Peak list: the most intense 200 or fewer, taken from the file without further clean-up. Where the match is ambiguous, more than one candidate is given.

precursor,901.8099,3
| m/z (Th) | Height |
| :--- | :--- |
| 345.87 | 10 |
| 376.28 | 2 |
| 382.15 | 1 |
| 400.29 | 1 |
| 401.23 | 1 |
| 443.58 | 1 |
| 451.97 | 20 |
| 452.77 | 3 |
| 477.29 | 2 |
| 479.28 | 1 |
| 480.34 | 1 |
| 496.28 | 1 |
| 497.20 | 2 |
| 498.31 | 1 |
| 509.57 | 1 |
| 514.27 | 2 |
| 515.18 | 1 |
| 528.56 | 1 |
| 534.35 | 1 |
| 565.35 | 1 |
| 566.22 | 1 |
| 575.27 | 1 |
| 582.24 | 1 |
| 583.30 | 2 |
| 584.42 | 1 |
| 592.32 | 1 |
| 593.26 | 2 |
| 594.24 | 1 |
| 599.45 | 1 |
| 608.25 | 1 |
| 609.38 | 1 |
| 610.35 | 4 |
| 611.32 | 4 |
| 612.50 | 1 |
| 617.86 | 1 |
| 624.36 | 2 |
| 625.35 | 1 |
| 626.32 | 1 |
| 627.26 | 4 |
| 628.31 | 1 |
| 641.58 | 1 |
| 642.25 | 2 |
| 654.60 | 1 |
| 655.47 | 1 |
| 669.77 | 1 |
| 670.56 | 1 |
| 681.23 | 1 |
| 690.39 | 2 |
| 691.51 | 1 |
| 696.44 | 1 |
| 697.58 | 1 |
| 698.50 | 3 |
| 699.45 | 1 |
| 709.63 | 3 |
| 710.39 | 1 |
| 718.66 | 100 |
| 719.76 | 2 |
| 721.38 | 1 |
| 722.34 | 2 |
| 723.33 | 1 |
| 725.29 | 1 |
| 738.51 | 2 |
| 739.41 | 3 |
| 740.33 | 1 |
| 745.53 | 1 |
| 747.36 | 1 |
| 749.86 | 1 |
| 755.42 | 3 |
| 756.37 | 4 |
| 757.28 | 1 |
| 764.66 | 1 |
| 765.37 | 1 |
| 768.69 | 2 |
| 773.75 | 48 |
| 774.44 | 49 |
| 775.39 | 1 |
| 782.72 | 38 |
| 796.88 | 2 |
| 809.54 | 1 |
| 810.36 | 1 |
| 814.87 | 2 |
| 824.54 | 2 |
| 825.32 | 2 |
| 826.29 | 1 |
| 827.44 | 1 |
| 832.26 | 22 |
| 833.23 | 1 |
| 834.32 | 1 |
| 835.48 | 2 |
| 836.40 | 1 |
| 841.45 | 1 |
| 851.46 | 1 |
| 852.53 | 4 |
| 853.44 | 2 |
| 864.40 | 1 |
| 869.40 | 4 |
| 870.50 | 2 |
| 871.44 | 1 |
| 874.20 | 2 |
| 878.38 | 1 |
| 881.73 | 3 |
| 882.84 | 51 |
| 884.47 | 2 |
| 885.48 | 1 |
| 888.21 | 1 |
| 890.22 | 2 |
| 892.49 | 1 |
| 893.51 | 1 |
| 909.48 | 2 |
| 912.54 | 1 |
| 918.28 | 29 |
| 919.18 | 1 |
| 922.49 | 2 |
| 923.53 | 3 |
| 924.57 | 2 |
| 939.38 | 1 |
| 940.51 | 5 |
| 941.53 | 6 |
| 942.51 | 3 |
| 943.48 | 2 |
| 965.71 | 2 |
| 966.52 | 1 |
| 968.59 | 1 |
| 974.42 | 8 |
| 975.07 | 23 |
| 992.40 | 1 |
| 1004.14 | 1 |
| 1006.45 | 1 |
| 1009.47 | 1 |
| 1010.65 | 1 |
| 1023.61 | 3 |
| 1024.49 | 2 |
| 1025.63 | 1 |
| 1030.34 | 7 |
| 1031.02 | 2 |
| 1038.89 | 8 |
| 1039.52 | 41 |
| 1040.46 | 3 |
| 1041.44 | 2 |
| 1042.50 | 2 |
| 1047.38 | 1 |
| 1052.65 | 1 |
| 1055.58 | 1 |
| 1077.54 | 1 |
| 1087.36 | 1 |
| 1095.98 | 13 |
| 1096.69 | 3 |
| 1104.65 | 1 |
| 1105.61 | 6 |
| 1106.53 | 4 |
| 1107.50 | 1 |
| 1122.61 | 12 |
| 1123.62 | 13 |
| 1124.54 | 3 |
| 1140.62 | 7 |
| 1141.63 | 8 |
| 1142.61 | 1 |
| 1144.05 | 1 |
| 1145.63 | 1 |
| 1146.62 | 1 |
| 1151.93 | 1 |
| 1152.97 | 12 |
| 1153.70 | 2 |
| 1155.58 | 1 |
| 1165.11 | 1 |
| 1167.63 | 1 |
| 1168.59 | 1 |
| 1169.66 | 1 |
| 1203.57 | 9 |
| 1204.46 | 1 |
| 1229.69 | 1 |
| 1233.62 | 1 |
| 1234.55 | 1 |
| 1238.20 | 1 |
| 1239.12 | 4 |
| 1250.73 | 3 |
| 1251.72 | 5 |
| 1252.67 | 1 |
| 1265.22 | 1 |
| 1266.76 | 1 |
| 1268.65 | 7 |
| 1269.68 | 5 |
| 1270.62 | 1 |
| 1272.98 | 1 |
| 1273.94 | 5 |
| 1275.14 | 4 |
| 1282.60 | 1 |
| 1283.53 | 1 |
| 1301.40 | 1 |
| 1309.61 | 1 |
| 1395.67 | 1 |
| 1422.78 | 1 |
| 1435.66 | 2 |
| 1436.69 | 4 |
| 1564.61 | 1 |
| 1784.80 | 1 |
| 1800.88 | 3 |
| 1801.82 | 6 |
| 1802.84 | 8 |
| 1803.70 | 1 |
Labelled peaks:
mz,ion
376.28,y1
624.36,y3
755.42,y4
1039.52,y6
1435.66,y10
718.66,y10^2
782.72,y11^2
832.26,y12^2
882.84,y13^2
918.28,y14^2
974.42,y15^2
1095.98,y17^2
1152.97,y18^2
1203.57,y19^2
627.26,b6
756.37,b7
869.40,b8
940.51,b9
1140.62,b11
1268.65,b12
497.20,b5-17
610.35,b6-17
739.41,b7-17
923.53,b9-17
1023.61,b10-18
1122.61,b11-18
1123.62,b11-17
1250.73,b12-18
773.75,y11-18^2 or y11-17^2
628.31,b6 M+1
740.33,b7-17 M+1
757.28,b7 M+1
870.50,b8 M+1
924.57,b9-17 M+1
1124.54,b11-17 M+1
1269.68,b12 M+1
Peptide call: LNATNIELATVQPGQNFHMFTK(+229.16) - very high
Mods: a TMT 6/10/11-plex tag on K22; Chemical formula: C118[13C]4H192N31[15N]O35S; Share of listed intensity explained: 56%; Bonds covered: 14 of 21; Protein match: Proteasome subunit alpha type-5 (PSMA5, P28066); Measured neutral mass: 2702.408 Da; Order not shown by the fragments: L1-A3, P13-N16, F17-H18, F20-T21

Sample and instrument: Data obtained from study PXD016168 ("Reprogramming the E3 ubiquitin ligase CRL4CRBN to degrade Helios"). Sample from Homo sapiens. Recorded for this sample: run type: fraction series; strain: Jurkat; material: cells; health: T-cell acute lymphoblastic leukemia cell line; time: 4 hours; tmt channels: vehicle (DMSO) x3, ALV1 1 µM, ALV2 1 µM; fraction: 5. The proteins had been digested by trypsin. Mass spectrometer Orbitrap Fusion Lumos, fragmentation CID. The fragment scans are low resolution (about ±0.5 m/z).